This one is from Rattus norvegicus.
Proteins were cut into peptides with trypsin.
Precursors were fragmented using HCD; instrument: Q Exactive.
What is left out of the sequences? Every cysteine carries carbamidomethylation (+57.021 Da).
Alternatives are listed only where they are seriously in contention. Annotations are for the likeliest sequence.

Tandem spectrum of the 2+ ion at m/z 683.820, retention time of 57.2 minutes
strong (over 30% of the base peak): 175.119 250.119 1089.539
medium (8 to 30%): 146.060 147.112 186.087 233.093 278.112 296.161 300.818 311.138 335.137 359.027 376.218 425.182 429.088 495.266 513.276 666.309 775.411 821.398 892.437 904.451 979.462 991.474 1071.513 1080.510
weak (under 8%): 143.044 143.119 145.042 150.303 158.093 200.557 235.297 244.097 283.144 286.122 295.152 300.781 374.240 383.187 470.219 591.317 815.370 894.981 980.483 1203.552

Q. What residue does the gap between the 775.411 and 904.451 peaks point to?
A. The residue mass of glutamate (E) is 129.043, which matches the gap of 129.040.

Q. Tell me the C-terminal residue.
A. K (lysine).

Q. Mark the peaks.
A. 147.112 (y1+), 376.218 (y3+), 513.276 (y4+), 775.411 (y6+), 904.451 (y7+), 1089.539 (y9+), 278.112 (b2+), 335.137 (b3+), 495.266 (y4-H2O+), 1071.513 (y9-H2O+), 250.119 (a2+), 158.093 (internal-GQ-CO), 186.087 (internal-GQ)

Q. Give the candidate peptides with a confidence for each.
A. NYGQEYVHTQK, probability 99%

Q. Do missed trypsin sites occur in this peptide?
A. No, none.

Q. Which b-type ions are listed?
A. b2 and b3.

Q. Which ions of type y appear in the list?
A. y1, y3, y4, y6, y7 and y9.

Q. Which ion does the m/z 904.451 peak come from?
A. m/z: 904.451 | Ion: y7+ | Description: the last 7 residues (EYVHTQK), charge 1+